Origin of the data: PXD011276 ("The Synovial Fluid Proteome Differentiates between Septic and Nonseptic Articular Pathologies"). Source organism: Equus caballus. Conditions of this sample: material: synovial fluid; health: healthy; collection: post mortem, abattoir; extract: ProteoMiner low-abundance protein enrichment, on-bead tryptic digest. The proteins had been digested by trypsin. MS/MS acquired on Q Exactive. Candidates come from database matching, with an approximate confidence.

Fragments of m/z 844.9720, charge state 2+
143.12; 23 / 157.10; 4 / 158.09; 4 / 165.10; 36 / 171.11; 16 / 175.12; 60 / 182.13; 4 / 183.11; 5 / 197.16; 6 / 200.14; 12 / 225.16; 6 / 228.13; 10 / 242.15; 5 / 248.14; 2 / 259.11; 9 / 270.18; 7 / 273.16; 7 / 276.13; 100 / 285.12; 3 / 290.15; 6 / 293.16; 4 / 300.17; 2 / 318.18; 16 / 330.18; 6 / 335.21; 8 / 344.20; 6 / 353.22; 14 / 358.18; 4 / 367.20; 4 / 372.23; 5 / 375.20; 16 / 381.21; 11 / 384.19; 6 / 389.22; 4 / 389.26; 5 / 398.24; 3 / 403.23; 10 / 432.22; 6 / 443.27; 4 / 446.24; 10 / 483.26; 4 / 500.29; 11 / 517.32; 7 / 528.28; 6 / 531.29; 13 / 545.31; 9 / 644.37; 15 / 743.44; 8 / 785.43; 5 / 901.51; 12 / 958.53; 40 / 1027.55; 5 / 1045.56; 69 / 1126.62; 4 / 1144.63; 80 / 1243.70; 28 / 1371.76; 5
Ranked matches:
1. GIFQVVSGGTVLQLDR (confidence 0.99)
Modified residues: none
Chemical formula: C75H125N21O23
Monoisotopic mass: 1687.9257 Da
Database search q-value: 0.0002
Neutral mass: 1687.929 Da
Peaks accounted for:
a2 143.12
y1-NH3 158.09
b2 171.11
y1 175.12
int. QV-CO 200.14
int. QV 228.13
int. LQ 242.15
int. FQ-CO 248.14
int. FQ 276.13
y2 290.15
b3-H2O 300.17
b3 318.18
int. FQV 375.20
int. IFQ 389.22
y3 403.23
b4 446.24
a5 517.32
b5-NH3 528.28
y4 531.29
b5 545.31
b6 644.37
y6 743.44
y8 901.51
y9 958.53
b11-H2O 1027.55
b11 1045.56
y11-H2O 1126.62
y11 1144.63
y12 1243.70
y13 1371.76